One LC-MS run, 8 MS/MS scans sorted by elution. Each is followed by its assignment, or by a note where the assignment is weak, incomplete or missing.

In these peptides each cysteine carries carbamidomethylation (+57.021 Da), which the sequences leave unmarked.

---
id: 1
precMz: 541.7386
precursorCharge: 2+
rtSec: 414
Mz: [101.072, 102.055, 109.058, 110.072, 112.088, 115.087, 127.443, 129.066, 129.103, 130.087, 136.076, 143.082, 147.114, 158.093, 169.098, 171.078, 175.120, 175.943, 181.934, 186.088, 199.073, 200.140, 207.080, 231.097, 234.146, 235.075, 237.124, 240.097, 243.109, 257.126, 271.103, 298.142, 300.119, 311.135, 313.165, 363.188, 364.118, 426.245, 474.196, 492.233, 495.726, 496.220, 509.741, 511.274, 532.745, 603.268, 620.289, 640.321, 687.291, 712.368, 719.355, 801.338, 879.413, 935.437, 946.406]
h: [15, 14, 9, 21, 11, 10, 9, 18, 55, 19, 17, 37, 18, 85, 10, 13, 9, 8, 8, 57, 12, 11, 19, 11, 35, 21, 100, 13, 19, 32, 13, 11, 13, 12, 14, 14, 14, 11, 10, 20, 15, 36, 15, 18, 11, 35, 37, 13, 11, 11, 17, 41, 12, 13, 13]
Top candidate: M(ox)SEVQEESK
Confidence in the match: 99%
Matched intensity: 34%
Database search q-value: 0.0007
Annotation: Q immonium at 101.072 | E immonium at 102.055 | y1-H2O+ at 129.103 | y1-NH3+ at 130.087 | y1+ at 147.114 | b2-CH4SO+ at 171.078 | a2+ at 207.080 | y2+ at 234.146 | b2+ at 235.075 | b3-CH4SO+ at 300.119 | y3+ at 363.188 | b3+ at 364.118 | y4+ at 492.233 | precursor-CH4SO++ at 509.741 | y5-NH3+ at 603.268 | y5+ at 620.289 | y6+ at 719.355 | y8+ at 935.437

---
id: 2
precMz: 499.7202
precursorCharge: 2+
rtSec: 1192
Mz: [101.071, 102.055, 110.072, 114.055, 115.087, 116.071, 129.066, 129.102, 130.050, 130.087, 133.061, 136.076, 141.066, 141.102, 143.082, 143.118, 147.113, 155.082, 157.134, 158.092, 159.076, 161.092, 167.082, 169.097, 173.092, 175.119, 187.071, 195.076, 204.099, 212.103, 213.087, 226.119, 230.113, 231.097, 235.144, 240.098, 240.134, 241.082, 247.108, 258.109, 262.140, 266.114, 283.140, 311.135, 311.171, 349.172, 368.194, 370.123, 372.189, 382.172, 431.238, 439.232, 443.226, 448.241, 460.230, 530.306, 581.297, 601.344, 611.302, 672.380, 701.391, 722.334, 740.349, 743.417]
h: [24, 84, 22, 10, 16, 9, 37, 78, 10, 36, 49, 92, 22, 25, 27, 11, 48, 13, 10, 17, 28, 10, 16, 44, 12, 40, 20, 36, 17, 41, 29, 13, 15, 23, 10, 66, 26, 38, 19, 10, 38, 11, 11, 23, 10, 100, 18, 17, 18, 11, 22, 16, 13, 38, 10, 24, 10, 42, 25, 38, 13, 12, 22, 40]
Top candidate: EEEYVSDK
Confidence in the match: 99%
Matched intensity: 37%
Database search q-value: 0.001
Annotation: a1+ at 102.055 | y1-H2O+ at 129.102 | y1-NH3+ at 130.087 | Y immonium at 136.076 | y1+ at 147.113 | a2+ at 231.097 | b2-H2O+ at 241.082 | y2+ at 262.140 | y3+ at 349.172 | b3-H2O+ at 370.123 | y4+ at 448.241 | y5+ at 611.302 | y6-H2O+ at 722.334 | y6+ at 740.349

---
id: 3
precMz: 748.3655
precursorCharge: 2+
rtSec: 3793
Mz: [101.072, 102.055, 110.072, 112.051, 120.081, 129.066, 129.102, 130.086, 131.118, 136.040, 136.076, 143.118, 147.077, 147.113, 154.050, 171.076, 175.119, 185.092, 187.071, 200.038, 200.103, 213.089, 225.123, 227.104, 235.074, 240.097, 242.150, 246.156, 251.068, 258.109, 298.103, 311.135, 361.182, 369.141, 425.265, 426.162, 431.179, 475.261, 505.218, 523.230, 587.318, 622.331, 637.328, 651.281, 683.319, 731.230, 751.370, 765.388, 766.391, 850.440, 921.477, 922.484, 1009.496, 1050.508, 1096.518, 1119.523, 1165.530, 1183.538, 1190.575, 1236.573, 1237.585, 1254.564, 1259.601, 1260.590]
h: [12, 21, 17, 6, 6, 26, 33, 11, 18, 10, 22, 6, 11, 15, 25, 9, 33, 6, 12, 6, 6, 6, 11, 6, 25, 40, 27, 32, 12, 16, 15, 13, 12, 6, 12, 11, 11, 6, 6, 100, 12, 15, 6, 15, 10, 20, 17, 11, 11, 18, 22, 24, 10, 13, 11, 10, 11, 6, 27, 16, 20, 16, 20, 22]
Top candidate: IQAGEM(ox)VEFGSGVR
Confidence in the match: 99%
Matched intensity: 26%
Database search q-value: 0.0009
Annotation: Q immonium at 101.072 | E immonium at 102.055 | F immonium at 120.081 | y1+ at 175.119 | b2-NH3+ at 225.123 | b2+ at 242.150 | y5+ at 475.261 | y6+ at 622.331 | y13-NH3++ at 683.319 | y7+ at 751.370 | y8+ at 850.440 | b11+ at 1165.530 | y11+ at 1183.538 | y12-CH4SO+ at 1190.575 | y12-H2O+ at 1236.573 | y12-H2O+ isotope at 1237.585 | y12+ at 1254.564

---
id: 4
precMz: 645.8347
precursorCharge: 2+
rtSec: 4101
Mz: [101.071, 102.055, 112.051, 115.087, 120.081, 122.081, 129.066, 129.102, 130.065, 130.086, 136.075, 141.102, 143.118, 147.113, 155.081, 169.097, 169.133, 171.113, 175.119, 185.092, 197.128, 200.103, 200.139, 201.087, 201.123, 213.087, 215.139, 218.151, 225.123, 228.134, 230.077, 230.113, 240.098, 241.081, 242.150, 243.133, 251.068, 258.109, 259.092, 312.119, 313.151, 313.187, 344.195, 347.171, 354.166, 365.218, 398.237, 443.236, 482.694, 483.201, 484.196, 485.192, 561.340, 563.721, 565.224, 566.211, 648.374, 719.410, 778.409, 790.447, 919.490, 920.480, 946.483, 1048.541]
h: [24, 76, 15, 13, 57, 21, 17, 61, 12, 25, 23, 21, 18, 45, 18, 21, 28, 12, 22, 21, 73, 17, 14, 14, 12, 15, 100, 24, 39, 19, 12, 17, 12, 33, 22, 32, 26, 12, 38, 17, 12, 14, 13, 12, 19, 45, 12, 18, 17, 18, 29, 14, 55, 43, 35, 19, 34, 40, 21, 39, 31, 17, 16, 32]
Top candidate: ELEEAASPVFAK
Confidence in the match: 99%
Matched intensity: 60%
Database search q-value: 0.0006
Annotation: a1+ at 102.055 | F immonium at 120.081 | y1-H2O+ at 129.102 | y1-NH3+ at 130.086 | y1+ at 147.113 | int(PV-CO) at 169.133 | int(SP) at 185.092 | int(PV) at 197.128 | y2-H2O+ at 200.139 | int(EA) at 201.087 | y2-NH3+ at 201.123 | a2+ at 215.139 | y2+ at 218.151 | b2-H2O+ at 225.123 | int(AAS) at 230.113 | int(EE-H2O) at 241.081 | b2+ at 243.133 | int(EE) at 259.092 | int(PVF) at 344.195 | b3-H2O+ at 354.166 | y3+ at 365.218 | y5+ at 561.340 | y6+ at 648.374 | y7+ at 719.410 | y8+ at 790.447 | y9+ at 919.490 | y10+ at 1048.541

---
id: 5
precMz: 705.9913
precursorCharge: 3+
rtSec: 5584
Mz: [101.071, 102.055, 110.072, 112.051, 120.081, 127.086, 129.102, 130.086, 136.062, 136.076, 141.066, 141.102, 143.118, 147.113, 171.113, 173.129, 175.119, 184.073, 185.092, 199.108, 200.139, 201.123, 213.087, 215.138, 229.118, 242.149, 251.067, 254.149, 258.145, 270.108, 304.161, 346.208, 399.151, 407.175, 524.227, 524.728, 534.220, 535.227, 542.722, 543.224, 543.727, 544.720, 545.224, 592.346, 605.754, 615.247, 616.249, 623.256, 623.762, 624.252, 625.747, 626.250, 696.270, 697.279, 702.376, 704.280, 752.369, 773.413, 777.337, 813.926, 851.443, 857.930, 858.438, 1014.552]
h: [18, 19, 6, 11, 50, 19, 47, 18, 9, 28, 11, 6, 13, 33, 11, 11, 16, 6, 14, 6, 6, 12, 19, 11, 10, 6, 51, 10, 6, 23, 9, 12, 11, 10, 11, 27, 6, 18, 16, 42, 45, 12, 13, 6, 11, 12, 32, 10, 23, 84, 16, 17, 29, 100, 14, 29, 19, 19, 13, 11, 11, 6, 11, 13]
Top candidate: YSSSDVEVPDGEVCFVAQK
Confidence in the match: 90%
Matched intensity: 22%
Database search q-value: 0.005
Annotation: Q immonium at 101.071 | E immonium at 102.055 | F immonium at 120.081 | y1-H2O+ at 129.102 | y1-NH3+ at 130.086 | Y immonium at 136.076 | y1+ at 147.113 | y2-NH3+ at 258.145 | y3+ at 346.208 | y5+ at 592.346 | y6+ at 752.369 | y7+ at 851.443

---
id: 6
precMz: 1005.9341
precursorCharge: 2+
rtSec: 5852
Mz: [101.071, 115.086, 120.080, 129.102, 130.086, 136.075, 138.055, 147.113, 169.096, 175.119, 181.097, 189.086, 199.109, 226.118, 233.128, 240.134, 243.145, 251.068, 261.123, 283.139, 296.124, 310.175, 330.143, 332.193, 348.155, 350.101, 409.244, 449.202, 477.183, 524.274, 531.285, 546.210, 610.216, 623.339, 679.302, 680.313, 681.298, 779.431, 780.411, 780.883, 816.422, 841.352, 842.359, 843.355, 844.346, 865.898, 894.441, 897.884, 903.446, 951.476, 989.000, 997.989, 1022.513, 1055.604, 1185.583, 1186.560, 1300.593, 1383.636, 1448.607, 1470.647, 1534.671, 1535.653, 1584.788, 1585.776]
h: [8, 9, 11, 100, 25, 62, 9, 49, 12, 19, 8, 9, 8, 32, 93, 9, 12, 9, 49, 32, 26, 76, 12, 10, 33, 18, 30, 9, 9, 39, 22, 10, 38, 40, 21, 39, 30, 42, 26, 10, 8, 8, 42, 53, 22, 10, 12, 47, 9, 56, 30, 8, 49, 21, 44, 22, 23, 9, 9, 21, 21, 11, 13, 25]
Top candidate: DTPYSM(ox)DYAGDGVVDVYK
Confidence in the match: 99%
Matched intensity: 49%
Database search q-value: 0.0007
Annotation: y1-H2O+ at 129.102 | y1-NH3+ at 130.086 | Y immonium at 136.075 | y1+ at 147.113 | a2+ at 189.086 | b3-H2O+ at 296.124 | y2+ at 310.175 | int(PYS-H2O) at 330.143 | int(PYS) at 348.155 | int(SM(ox)D) at 350.101 | y3+ at 409.244 | int(TPYS) at 449.202 | y4+ at 524.274 | b5-H2O+ at 546.210 | int(PYSM(ox)D) at 610.216 | y5+ at 623.339 | y7+ at 779.431 | y9+ at 951.476 | y10+ at 1022.513 | y11+ at 1185.583 | y12+ at 1300.593 | y13-CH4SO+ at 1383.636 | y14+ at 1534.671

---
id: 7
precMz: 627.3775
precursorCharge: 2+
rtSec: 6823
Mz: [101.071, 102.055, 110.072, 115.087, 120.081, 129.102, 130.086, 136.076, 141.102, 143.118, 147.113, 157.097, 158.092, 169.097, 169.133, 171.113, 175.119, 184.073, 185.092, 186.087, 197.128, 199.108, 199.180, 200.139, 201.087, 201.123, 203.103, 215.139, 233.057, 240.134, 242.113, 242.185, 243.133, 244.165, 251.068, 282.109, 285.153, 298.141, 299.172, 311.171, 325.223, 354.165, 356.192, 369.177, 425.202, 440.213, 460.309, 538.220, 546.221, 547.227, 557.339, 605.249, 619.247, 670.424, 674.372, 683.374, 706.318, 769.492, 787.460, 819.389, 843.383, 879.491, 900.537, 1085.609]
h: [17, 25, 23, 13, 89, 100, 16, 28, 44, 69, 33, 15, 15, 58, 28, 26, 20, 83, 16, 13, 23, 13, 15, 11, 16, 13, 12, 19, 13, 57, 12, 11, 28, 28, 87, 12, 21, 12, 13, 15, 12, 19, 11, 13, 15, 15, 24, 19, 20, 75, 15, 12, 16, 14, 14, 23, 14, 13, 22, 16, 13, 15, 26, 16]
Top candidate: LEIEVLAPLTR
Confidence in the match: 90%
Matched intensity: 9%
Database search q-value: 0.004
Annotation: E immonium at 102.055 | y1-NH3+ at 158.092 | y1+ at 175.119 | a2+ at 215.139 | b2+ at 243.133 | y5+ at 557.339 | y6+ at 670.424 | y7+ at 769.492

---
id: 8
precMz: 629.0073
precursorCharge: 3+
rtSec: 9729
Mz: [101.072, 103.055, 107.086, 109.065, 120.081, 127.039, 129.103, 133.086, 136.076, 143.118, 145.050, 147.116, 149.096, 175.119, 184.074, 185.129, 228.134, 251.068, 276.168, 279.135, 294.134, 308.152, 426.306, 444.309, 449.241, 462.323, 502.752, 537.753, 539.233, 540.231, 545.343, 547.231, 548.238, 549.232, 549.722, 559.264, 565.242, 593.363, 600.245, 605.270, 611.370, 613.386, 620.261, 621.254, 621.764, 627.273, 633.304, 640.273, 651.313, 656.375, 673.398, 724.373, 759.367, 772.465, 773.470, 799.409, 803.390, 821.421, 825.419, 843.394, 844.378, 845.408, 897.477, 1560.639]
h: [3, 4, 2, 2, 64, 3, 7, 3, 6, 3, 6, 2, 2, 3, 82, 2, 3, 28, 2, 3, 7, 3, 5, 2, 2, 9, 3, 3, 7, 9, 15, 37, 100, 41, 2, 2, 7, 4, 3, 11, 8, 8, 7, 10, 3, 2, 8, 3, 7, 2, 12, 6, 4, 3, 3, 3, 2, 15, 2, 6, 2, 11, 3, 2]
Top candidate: LAMVSM(ox)LGFFVQGIVTR
Confidence in the match: 65%
Competing matches: LAM(ox)VSMLGFFVQGIVTR (confidence 25%)
The peaks do not settle the modification site.
Annotation (top candidate): Q immonium at 101.072 | F immonium at 120.081 | y1+ at 175.119 | b2+ at 185.129 | y2+ at 276.168 | y5+ at 545.343 | y6-NH3+ at 656.375 | y6+ at 673.398 | y7+ at 772.465 | y7+ isotope at 773.470

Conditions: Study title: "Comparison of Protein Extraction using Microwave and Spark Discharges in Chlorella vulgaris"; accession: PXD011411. The sample material stems from Chlorella vulgaris. Enzyme used for proteolysis: trypsin. Instrument: Q Exactive (fragmentation by HCD).